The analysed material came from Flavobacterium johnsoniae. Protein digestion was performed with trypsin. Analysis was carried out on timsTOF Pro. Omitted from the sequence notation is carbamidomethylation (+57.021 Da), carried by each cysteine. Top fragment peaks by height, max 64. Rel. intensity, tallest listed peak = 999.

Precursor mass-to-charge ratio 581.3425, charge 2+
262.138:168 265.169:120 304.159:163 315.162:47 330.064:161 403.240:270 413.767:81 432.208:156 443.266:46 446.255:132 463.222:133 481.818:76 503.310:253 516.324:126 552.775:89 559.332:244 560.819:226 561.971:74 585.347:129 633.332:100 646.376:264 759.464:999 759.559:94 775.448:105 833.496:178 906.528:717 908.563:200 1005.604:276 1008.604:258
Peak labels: b4 = 403.240, y4 = 446.255, y9^2+ = 503.310, b5 = 516.324, b6-18 = 585.347, y6 = 646.376, y7 = 759.464, y8 = 906.528, y9 = 1005.604
Best match: GVVFISIADKL
Confidence: 90%
PTMs: none
Error: -8.7 ppm
Matched intensity: 54%
Cleavages seen: 5 of 10
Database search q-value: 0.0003
Peptide ends: one end was not made by the enzyme
Residues the ladder does not order: G1-V2, S6-I7, A8-L11